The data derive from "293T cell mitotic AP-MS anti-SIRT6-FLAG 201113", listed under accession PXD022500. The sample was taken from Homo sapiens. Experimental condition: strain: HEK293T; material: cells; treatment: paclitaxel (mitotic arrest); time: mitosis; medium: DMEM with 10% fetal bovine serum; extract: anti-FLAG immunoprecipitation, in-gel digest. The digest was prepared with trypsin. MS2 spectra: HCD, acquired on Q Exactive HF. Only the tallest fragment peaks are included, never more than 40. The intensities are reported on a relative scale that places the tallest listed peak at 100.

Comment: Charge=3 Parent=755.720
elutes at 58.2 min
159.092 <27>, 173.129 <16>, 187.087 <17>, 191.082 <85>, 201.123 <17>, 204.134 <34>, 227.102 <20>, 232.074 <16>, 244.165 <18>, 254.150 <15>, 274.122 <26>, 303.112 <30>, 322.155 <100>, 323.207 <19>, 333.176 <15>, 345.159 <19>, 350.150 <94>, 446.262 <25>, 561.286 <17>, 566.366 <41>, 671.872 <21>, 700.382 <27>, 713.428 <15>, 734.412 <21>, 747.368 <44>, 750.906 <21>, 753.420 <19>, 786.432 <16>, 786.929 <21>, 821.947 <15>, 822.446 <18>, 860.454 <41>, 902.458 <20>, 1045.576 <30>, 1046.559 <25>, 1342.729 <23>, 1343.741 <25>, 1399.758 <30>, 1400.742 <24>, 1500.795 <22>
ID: YWLC[+57.0215]AATGPSIK[+57.0215]IWDLEGK
ID confidence: 90%
Modified residues: carbamidomethylation on C4 and carbamidomethylation on K12
Elemental formula: C105H157N25O29S
Intensity explained: 70%
Backbone bonds with an ion: 13 of 18
From protein: Small ribosomal subunit protein RACK1 (RACK1, P63244)
Protein positions: 246-264
Marked peaks: immonium W 159.09, int(SI-CO) 173.13, int(SI) 201.12, y2 204.13, int(C[+57.0215]A) 232.07, int(LC[+57.0215]) 274.12, int(C[+57.0215]AA) 303.11, a2 322.16, y3 333.18, int(LC[+57.0215]A) 345.16, b2 350.15, y4 446.26, y5 561.29, y11(2+) 671.87, y12(2+) 700.38, y6 747.37, y13(2+) 750.91, y14(2+) 786.43, y14(2+) iso1 786.93, y15(2+) 821.95, y15(2+) iso1 822.45, y7 860.45, y8 1045.58, y11 1342.73, y11 iso1 1343.74, y12 1399.76, y13 1500.80